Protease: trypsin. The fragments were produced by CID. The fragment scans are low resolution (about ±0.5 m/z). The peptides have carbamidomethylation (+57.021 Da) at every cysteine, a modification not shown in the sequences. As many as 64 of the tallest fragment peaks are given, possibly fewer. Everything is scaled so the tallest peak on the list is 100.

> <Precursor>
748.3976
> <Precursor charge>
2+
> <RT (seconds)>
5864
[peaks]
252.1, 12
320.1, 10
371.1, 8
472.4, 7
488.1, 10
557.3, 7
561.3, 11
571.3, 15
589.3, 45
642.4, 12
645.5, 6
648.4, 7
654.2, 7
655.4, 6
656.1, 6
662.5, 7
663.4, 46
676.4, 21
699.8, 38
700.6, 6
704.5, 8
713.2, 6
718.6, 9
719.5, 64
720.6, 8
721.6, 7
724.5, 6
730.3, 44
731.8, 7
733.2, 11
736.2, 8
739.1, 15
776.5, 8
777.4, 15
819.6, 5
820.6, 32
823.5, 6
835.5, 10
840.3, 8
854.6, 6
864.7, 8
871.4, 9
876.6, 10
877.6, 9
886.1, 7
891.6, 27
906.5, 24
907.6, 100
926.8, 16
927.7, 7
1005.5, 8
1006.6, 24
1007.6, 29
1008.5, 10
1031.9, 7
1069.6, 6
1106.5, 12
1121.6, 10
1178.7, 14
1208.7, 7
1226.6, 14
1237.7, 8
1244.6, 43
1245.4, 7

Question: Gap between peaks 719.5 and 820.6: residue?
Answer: Gap: 101.1 | Match: threonine (T) | Residue mass: 101.0

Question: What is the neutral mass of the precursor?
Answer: Multiplying (m/z − 1.00728) by 2 gives a neutral mass of 1494.781 Da.

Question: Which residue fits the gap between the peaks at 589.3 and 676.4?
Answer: They sit 87.1 apart, and that matches serine (S) (residue mass 87.0).

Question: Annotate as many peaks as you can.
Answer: 252.1 y2; 472.4 b5-H2O; 561.3 a6 or y11 2+; 571.3 b6-H2O; 589.3 b6; 648.4 a7; 663.4 y13 2+; 676.4 b7; 719.5 y7; 720.6 y7 iso1; 777.4 b8; 820.6 y8; 907.6 y9; 1006.6 y10; 1121.6 y11; 1178.7 y12; 1226.6 b13-H2O; 1244.6 b13; 1245.4 b13 iso1

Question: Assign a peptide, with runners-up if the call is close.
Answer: GIFGDVSTPAEGIPK[+8.0142] [confident]

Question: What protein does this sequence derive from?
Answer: Penicillin-binding protein 3 (pbpC, A0A0H3KGQ6), residues 240 to 254.